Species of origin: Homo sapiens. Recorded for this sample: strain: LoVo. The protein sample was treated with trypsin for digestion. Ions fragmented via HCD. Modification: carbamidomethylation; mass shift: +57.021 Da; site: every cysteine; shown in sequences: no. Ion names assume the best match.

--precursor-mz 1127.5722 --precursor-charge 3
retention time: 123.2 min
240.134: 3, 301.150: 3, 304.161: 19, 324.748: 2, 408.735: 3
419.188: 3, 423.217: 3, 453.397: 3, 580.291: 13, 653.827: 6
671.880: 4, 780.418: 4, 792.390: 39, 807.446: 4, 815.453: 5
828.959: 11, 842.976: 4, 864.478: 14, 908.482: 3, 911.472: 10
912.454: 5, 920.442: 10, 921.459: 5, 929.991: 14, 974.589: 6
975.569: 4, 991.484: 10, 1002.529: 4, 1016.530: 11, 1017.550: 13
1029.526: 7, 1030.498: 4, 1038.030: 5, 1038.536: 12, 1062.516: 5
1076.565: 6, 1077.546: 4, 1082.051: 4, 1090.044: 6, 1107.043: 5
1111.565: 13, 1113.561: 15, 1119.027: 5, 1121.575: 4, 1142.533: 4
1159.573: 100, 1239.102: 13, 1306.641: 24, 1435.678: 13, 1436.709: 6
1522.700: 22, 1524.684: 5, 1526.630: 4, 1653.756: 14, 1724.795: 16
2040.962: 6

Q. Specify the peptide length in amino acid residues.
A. A total of 29 residues.

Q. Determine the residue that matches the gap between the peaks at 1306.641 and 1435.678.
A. They sit 129.037 apart, and that matches glutamate (E) (residue mass 129.043).

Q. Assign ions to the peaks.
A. 1159.573 (y10) | 792.390 (y6) | 1306.641 (y11) | 1522.700 (y13) | 304.161 (y2) | 1724.795 (y15) | 929.991 (b16++) | 1653.756 (y14) | 864.478 (b15++) | 1111.565 (b19++) | 580.291 (y10++) | 1435.678 (y12) | 1038.536 (b18++ M+1) | 828.959 (b14++) | 920.442 (y7) | 991.484 (y8) | 1029.526 (b18-NH3++) | 653.827 (y11++) | 1038.030 (b18++) | 1062.516 (y9) | 1121.575 (prec-H2O+++) | 1142.533 (y10-NH3) | 671.880 (b11++) | 240.134 (internal PAA) | 301.150 (b2) | 419.188 (y3)

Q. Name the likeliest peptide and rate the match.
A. [+43.0058]-KEKPLIQHPIDSQVAMSEFPAAQPLYDER (high)